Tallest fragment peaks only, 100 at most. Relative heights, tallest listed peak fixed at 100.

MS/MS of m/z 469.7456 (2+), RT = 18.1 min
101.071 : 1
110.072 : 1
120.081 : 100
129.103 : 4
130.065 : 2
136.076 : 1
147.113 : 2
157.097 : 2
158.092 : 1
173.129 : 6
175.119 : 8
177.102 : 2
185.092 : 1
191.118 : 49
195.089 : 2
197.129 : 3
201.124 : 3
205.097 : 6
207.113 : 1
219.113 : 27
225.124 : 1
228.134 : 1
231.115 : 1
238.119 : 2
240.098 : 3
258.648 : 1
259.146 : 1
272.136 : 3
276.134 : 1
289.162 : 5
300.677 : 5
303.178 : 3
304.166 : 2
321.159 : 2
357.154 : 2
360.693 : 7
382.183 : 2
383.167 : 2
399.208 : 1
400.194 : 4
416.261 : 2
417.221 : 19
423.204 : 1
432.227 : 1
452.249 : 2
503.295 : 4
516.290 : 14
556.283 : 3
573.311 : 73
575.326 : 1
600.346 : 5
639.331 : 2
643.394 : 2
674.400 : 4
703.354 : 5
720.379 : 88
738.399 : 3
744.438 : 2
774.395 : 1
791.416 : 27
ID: FAFGVQNR
Reliability: firm, 99%
Modifications: none
Molecular formula: C43H63N13O11
Calculated mass: 937.4770 Da
Mass error: -0.4 ppm
Share of listed intensity explained: 86%
Cleavages seen: 7 of 7
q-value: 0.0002
Protein: Chemotaxis protein PomB (VC_0893, Q9KTK9)
Taxon: Vibrio cholerae
Precursor neutral mass: 937.477 Da
Identified fragments: y1+ = 175.12, y2+ = 289.16, y3+ = 417.22, y4+ = 516.29, y4++ = 258.65, y5+ = 573.31, y6+ = 720.38, y6++ = 360.69, y7+ = 791.42, b2+ = 219.11, b4+ = 423.20, y1-NH3+ = 158.09, y2-NH3+ = 272.14, y3-H2O+ = 399.21, y3-NH3+ = 400.19, y5-NH3+ = 556.28, y6-NH3+ = 703.35, y7-NH3+ = 774.40, a2+ = 191.12, internal-GV-CO = 129.10, internal-GV = 157.10, internal-FG-CO = 177.10, internal-FG = 205.10, internal-VQ = 228.13, internal-AFG = 276.13, internal-FGV = 304.17, internal-FGVQ = 432.23, immonium Q = 101.07, immonium F = 120.08

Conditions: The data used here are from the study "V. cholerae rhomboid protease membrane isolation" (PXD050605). This sample is of Vibrio cholerae O1 biovar El Tor str. N16961 origin. Conditions of this sample: strain: N16961; material: membrane fraction; fraction: gel band 10. The protease used was trypsin. MS used: Orbitrap Fusion Lumos.